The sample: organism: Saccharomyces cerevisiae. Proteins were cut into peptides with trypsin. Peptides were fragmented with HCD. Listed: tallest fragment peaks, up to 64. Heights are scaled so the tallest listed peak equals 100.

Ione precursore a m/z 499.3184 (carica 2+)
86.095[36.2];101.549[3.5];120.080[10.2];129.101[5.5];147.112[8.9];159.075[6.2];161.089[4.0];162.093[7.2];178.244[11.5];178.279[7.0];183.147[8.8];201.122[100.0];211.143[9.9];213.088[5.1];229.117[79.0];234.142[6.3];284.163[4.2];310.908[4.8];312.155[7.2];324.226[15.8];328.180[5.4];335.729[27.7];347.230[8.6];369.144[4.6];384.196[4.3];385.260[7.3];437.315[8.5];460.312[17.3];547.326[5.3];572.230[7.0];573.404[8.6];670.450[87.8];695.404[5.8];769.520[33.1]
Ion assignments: 86.095: imm L/I; 129.101: y(1)-H2O; 147.112: y(1); 183.147: int PI-CO; 201.122: a(2); 211.143: int PI; 229.117: b(2); 234.142: y(2); 324.226: int PIL; 328.180: b(3); 335.729: y(6)²⁺; 347.230: y(3); 385.260: y(7)²⁺; 437.315: int PILL; 460.312: y(4); 573.404: y(5); 670.450: y(6); 769.520: y(7)
Peptide candidates: {"DIVPILLSK": "confident, 99%"}
Elemental formula: C47H84N10O13 | Calculated mass: 996.6219 Da | Bonds covered: 7 of 8 | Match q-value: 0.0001 | Neutral mass: 996.622 Da | Order not shown by the fragments: D1-I2